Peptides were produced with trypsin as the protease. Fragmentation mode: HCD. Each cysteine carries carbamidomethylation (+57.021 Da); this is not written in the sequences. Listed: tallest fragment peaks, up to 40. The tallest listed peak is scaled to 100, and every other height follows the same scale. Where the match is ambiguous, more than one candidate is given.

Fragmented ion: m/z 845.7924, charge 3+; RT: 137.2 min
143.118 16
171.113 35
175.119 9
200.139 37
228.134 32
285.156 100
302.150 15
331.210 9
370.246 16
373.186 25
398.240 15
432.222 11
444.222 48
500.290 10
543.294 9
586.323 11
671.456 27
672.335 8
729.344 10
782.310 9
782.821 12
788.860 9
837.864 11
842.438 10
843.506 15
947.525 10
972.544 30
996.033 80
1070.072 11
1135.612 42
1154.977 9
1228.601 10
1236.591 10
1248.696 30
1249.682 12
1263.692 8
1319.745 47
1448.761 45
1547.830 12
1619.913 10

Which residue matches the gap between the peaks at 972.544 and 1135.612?
That is a gap of 163.068, so it matches tyrosine (Y) (residue mass 163.063).

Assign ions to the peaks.
b3+ (285.16) | y19++ (996.03) | int PGFAA (444.22) | y10+ (1135.61) | int IN-CO (200.14) | b2+ (171.11) | int IN (228.13) | y9+ (972.54) | y11+ (1248.70) | y6+ (671.46) | int PGFA (373.19) | a4+ (370.25) | a2+ (143.12) | int FPG (302.15) | b4+ (398.24) | y8+ (843.51) | y1+ (175.12) | y3+ (331.21) | int PGFAAV (543.29)

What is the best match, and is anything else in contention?
GINIFPGFAAVEALYEGDKIVGVR
How sure: almost certain, 99%